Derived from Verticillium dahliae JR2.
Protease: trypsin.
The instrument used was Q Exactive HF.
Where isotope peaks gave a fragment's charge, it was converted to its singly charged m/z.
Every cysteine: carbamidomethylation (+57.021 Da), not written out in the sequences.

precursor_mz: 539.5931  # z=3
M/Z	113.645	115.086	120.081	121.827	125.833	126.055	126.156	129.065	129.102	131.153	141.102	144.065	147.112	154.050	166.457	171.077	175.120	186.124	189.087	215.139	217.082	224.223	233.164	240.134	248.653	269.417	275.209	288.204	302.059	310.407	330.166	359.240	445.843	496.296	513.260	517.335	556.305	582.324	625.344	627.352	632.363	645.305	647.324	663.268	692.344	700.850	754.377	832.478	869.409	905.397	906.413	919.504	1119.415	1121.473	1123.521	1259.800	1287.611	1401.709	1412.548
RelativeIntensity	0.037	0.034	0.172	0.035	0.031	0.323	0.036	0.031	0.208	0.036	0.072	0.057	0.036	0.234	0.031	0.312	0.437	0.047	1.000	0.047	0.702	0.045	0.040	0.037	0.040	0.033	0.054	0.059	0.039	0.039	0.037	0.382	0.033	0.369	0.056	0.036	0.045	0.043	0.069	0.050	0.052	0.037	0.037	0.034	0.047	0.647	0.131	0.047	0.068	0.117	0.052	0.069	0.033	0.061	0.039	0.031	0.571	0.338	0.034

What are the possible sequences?
* SELFDRDEEHAIR (confidence 99%)

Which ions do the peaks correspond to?
mz,ion
120.081,Imm-F
175.120,y1
189.087,a2
217.082,b2
248.653,y4++
288.204,y2
330.166,b3
359.240,y3
496.296,y4
513.260,y8++
625.344,y5
692.344,y11-NH3++
700.850,y11++
754.377,y6
869.409,y7
1121.473,b9
1123.521,y9-NH3
1287.611,y10